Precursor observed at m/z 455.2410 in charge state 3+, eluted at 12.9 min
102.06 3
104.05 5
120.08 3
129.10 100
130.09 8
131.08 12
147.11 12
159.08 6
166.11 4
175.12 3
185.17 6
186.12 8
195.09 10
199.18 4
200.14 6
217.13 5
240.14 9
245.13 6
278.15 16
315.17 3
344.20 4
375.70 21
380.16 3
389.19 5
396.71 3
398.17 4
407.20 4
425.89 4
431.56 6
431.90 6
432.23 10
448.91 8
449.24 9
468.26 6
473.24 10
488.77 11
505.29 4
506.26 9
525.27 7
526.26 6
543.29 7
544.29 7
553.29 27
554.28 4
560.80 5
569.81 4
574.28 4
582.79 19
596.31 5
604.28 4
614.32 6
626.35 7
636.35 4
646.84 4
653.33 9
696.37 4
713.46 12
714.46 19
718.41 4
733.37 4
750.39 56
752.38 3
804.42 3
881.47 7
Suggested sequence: AKDNGKPFVEMK, probability 99%
Modifications: none | Chemical formula: C60H98N16O18S | Calculated monoisotopic mass: 1362.6966 Da | From protein: cytochrome-c oxidase (Celly_2050, F0RE97) | Measured neutral mass: 1362.701 Da
Ion assignments: E immonium = 102.06, M immonium = 104.05, F immonium = 120.08, y(1)-H2O = 129.10, y(1)-NH3 = 130.09, y(1) = 147.11, b(2) = 200.14, y(2) = 278.15, b(3) = 315.17, int PFV = 344.20, y(6)^2+ = 375.70, y(3)-H2O = 389.19, y(3) = 407.20, y(11)^3+ = 431.56, y(11)^3+ iso1 = 431.90, p-H2O^3+ = 449.24, y(8)^2+ = 468.26, int PFVE = 473.24, y(4) = 506.26, y(9)^2+ = 525.27, y(10)-NH3^2+ = 574.28, y(10)^2+ = 582.79, b(6)-H2O = 596.31, int PFVEM = 604.28, b(6) = 614.32, y(11)^2+ = 646.84, y(5) = 653.33, y(6)-NH3 = 733.37, y(6) = 750.39

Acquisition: Species in the dataset: Cellulophaga lytica and Pseudosulfitobacter pseudonitzschiae. Proteins were subjected to digestion with trypsin. Peptides were fragmented with HCD and the spectra were recorded on Orbitrap Exploris 480.